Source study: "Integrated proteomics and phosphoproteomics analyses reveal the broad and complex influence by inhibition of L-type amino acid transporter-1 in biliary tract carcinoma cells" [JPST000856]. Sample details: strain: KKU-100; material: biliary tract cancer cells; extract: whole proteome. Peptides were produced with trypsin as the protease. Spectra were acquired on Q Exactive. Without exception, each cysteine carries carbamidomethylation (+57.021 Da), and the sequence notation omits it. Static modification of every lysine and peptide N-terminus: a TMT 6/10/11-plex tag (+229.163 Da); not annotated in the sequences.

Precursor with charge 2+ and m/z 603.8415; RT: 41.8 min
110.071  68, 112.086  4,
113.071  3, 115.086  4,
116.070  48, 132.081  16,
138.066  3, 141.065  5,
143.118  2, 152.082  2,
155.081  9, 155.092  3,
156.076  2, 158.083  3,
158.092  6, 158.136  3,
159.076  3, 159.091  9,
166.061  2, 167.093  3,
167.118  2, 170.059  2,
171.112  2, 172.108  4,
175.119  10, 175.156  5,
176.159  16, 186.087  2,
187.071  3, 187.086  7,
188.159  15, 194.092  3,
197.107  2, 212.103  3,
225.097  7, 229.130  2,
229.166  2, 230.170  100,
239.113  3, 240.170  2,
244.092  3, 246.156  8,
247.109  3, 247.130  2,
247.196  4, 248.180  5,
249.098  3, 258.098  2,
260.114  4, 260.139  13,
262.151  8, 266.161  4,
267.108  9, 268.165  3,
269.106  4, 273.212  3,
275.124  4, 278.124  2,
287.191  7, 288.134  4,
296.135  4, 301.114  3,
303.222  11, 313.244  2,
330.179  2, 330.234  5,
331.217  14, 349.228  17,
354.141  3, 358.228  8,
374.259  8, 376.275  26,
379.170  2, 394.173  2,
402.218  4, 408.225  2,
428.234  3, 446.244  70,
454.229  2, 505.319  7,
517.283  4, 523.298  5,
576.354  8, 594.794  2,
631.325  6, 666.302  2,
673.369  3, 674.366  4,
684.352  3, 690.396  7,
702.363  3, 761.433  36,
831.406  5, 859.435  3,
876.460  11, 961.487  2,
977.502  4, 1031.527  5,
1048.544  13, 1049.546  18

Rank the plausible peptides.
TN[Deamidated]ANAEK [firm]

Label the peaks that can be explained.
376.28 = y1 +K, 505.32 = y2 +E, 576.35 = y3 +A, 690.40 = y4 +N, 761.43 = y5 +A, 876.46 = y6 +N[Deamidated], 331.22 = b1 +T, 446.24 = b2 +N[Deamidated], 517.28 = b3 +A, 631.33 = b4 +N, 702.36 = b5 +A, 831.41 = b6 +E, 673.37 = y4-NH3, 859.44 = y6-NH3, 428.23 = b2-H2O, 684.35 = b5-H2O, 303.22 = a1, 674.37 = a5, 301.11 = internal-N[Deamidated]AN, 230.17 = tag ion